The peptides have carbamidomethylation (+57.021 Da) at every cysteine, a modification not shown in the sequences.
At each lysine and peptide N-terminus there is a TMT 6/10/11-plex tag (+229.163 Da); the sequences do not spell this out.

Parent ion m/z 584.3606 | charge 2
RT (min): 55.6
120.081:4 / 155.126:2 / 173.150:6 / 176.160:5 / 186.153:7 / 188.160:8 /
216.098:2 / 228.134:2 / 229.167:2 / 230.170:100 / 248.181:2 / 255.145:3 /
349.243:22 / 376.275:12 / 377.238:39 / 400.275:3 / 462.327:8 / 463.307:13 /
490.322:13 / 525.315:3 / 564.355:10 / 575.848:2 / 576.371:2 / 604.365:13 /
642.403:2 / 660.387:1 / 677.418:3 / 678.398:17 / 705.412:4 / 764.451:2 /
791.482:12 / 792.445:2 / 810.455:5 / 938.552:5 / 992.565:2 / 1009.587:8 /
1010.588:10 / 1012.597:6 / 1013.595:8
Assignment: FLGGTSK
Certainty: 0.70
Close rivals: something else (confidence 0.30)
Neutral mass: 1166.707 Da
Assigned peaks: whole tag 230.170 | b1 377.238 | a1 349.243 | y5 678.398 | b2 490.322 | y2 463.307 | b4 604.365 | y6 791.482 | y1 376.275 | y3 564.355 | a2 462.327 | b5 705.412 | Imm-F 120.081 | a5 677.418 | p-NH3^2+ 575.848 | a4 576.371 | a6 764.451 | internal GGT 216.098 | b6 792.445 | internal LGG 228.134 | y5-H2O 660.387

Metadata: The sample was taken from Mus musculus. Conditions of this sample: material: liver. Cleaved with trypsin. Instrument used: Q Exactive HF.